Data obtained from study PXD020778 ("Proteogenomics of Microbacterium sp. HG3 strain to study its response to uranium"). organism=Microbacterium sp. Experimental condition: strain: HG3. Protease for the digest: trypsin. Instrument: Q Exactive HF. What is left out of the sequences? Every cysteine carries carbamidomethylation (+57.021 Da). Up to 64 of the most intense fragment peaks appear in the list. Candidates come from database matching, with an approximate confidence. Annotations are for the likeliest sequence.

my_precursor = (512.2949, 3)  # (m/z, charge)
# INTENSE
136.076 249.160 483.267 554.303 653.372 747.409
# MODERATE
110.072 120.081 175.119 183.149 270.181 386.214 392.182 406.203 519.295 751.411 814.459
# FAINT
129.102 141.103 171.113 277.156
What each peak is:
- 175.12: y1 +R
- 386.21: y4 +GGP
- 483.27: y5 +P
- 554.30: y6 +A
- 653.37: y7 +V
- 171.11: b2 +LG
- 270.18: b3 +V
- 751.41: b10-H2O
Interpretation: LGVIGGAGGSLVAPGGPR
Confidence: probable
Theoretical neutral mass: 1533.8627 Da; Precursor mass error: +0.1 ppm; Backbone bonds with an ion: 7 of 17; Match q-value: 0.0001; Observed mass: 1533.863 Da